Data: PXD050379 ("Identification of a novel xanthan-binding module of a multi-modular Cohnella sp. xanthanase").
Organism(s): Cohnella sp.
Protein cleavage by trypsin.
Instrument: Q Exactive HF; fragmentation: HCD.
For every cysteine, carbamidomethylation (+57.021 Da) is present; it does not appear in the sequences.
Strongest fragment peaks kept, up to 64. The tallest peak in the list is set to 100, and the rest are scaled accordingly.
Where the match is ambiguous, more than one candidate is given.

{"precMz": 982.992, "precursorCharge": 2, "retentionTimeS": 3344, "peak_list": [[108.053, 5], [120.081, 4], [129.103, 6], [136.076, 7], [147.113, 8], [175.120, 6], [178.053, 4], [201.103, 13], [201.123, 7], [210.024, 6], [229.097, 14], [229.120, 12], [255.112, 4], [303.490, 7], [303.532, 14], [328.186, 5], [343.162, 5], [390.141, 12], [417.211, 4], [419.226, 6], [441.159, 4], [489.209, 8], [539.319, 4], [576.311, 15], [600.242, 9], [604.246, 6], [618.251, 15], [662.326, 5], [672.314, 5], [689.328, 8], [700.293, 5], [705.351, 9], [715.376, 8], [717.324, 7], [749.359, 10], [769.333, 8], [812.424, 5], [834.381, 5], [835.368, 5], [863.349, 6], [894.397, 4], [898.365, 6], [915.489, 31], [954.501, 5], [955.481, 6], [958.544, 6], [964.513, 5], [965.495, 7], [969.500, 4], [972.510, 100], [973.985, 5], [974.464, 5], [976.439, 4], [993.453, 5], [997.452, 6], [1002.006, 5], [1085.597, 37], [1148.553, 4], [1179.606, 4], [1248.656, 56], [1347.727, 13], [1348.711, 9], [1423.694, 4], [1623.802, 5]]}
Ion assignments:
972.510,y9
1248.656,y11
1085.597,y10
915.489,y8
618.251,b5
576.311,y5
1347.727,y12
390.141,internal NGW[+31.9898]
229.120,b2
705.351,y6
600.242,b5-H2O
689.328,a6
489.209,internal NGW[+31.9898]V
201.123,a2
136.076,immonium Y
717.324,b6
955.481,y9-NH3
863.349,b7-NH3
700.293,b6-NH3
954.501,y9-H2O
973.985,precursor-H2O 2+
343.162,b3
976.439,b8-NH3
Putative peptide: VENGW[+31.9898]VYLGPLESNTRV (prob. 90%)
Chemical formula: C87H133N23O29; Monoisotopic mass: 1963.9640 Da; Share of listed intensity explained: 61%